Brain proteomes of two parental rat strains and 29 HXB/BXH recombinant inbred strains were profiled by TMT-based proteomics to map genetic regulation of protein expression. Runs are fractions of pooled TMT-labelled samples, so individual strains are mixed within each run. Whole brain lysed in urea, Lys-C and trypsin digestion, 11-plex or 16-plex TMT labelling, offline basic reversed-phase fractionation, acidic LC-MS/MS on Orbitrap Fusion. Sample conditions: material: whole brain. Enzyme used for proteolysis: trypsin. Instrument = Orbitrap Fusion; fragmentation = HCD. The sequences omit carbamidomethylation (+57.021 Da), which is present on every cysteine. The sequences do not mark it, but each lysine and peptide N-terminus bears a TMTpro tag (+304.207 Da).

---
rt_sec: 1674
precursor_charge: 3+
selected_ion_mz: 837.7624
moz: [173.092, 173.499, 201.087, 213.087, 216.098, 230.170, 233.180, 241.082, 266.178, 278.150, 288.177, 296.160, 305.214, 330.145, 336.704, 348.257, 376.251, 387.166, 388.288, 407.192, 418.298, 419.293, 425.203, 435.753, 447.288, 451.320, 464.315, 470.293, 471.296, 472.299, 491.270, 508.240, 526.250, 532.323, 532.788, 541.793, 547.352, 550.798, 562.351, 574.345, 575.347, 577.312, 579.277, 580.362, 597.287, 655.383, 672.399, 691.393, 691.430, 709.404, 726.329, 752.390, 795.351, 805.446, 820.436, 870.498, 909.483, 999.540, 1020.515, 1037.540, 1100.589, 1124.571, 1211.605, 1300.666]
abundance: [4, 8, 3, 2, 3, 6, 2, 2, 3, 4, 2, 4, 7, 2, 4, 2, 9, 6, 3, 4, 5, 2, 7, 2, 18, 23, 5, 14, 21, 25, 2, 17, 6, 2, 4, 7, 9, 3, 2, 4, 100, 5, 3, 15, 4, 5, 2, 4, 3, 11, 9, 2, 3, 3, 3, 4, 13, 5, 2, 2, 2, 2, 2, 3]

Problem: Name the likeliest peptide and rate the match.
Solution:
* AAQPPTETAESSQAEEEK | almost certain, 99%

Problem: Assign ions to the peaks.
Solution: y1 (451.320) | y2 (580.362) | y3 (709.404) | y5 (909.483) | y6 (1037.540) | y7 (1124.571) | y8 (1211.605) | b1 (376.251) | b2 (447.288) | b3 (575.347) | b4 (672.399) | b6 (870.498) | b7 (999.540) | b8 (1100.589) | b10 (1300.666) | y2-H2O (562.351) | y3-H2O (691.393) | y4-H2O (820.436) | y6-NH3 (1020.515) | a1 (348.257) | a2 (419.293) | a3 (547.352) | TA internal (173.092) | AE internal (201.087) | SQ internal (216.098) | PPT-H2O internal (278.150) | PPT internal (296.160) | PPTE internal (425.203) | PPTET internal (526.250) | PPTETA internal (597.287) | cleaved tag (305.214)

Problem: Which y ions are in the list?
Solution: y1, y2, y3, y5, y6, y7 and y8.

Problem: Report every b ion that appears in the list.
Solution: b1, b2, b3, b4, b6, b7, b8 and b10.

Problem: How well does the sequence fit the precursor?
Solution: Theory gives m/z 837.7617; the error is then +0.8 ppm.